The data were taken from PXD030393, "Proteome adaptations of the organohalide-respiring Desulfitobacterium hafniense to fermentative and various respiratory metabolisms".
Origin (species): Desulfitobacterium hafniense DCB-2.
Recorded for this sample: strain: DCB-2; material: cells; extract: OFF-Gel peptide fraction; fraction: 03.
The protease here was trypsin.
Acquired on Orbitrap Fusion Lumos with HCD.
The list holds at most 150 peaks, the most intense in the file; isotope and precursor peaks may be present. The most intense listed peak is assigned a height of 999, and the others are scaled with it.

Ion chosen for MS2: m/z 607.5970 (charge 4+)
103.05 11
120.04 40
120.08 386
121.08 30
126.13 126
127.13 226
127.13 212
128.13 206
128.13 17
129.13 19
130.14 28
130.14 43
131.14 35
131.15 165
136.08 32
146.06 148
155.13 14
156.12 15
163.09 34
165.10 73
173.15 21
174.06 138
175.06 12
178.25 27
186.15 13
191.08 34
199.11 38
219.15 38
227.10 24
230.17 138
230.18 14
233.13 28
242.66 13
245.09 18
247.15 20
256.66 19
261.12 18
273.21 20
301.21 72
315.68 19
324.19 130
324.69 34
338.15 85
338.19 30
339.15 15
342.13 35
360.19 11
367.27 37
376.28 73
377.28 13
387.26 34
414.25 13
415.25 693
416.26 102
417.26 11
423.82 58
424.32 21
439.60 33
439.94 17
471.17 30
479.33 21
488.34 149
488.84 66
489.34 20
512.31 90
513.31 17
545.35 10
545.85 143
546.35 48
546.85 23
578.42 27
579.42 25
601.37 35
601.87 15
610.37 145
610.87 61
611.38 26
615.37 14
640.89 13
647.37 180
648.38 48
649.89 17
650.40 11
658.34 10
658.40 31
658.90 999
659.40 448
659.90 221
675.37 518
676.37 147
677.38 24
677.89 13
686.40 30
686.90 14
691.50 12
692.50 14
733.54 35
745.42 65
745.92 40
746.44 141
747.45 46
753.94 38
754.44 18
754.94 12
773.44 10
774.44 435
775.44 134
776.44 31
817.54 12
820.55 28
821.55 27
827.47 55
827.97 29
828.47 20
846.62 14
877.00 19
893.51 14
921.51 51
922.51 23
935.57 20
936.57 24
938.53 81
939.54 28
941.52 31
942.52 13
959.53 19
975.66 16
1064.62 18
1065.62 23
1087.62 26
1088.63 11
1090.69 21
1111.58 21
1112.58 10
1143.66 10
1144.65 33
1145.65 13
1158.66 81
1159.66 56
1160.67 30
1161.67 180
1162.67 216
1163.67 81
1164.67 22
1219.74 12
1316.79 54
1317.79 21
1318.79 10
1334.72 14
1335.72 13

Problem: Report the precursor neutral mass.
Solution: With 1.00728 as the proton mass, (m/z − 1.00728) × 4 = 2426.359 Da.

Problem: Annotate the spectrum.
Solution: 376.28 is y1 | 733.54 is y2 | 367.27 is y2 2+ | 846.62 is y3 | 423.82 is y3 2+ | 975.66 is y4 | 488.34 is y4 2+ | 1090.69 is y5 | 545.85 is y5 2+ | 1219.74 is y6 | 610.37 is y6 2+ | 1316.79 is y7 | 658.90 is y7 2+ | 439.60 is y7 3+ | 753.94 is y8 2+ | 827.47 is y9 2+ | 877.00 is y10 2+ | 301.21 is b1 | 415.25 is b2 | 512.31 is b3 | 675.37 is b4 | 774.44 is b5 | 921.51 is b6 | 1111.58 is b7 | 479.33 is y4-H2O 2+ | 601.37 is y6-H2O 2+ | 649.89 is y7-H2O 2+ | 745.42 is y8-NH3 2+ | 658.34 is b4-NH3 | 273.21 is a1 | 387.26 is a2 | 647.37 is a4 | 746.44 is a5 | 893.51 is a6 | 199.11 is int(PE-CO) | 219.15 is int(VF-CO) | 227.10 is int(PE) | 233.13 is int(PY-CO) | 247.15 is int(VF) | 261.12 is int(PY) | 338.15 is int(FW[Trp->Kynurenin]) | 342.13 is int(PED) | 360.19 is int(PYV) | 471.17 is int(PEDE) | 941.52 is int(PEDEIK[TMT6plex]) | 120.08 is immonium F | 136.08 is immonium Y | 230.17 is whole tag | 126.13 is reporter | 127.13 is reporter | 127.13 is reporter | 128.13 is reporter | 128.13 is reporter | 129.13 is reporter | 130.14 is reporter | 130.14 is reporter | 131.14 is reporter | 131.15 is reporter | 121.08 is immonium F iso1 | 339.15 is int(FW[Trp->Kynurenin]) iso1 | 377.28 is y1 iso1 | 416.26 is b2 iso1 | 417.26 is b2 iso2 | 424.32 is y3 2+ iso1 | 439.94 is y7 3+ iso1 | 488.84 is y4 2+ iso1 | 489.34 is y4 2+ iso2 | 513.31 is b3 iso1 | 546.35 is y5 2+ iso1 | 546.85 is y5 2+ iso2 | 601.87 is y6-H2O 2+ iso1 | 610.87 is y6 2+ iso1 | 611.38 is y6 2+ iso2 | 648.38 is a4 iso1 | 650.40 is y7-H2O 2+ iso1 | 659.40 is y7 2+ iso1 | 659.90 is y7 2+ iso2 | 676.37 is b4 iso1 | 677.38 is b4 iso2 | 745.92 is y8-NH3 2+ iso1 | 747.45 is a5 iso1 | 754.44 is y8 2+ iso1 | 754.94 is y8 2+ iso2 | 775.44 is b5 iso1 | 776.44 is b5 iso2 | 827.97 is y9 2+ iso1 | 828.47 is y9 2+ iso2 | 922.51 is b6 iso1 | 942.52 is int(PEDEIK[TMT6plex]) iso1 | 1112.58 is b7 iso1 | 1317.79 is y7 iso1 | 1318.79 is y7 iso2

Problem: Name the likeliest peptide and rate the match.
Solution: [TMT6plex]-ANPYVFW[Trp->Kynurenin]PEDEIK[TMT6plex]K[TMT6plex], probability 90%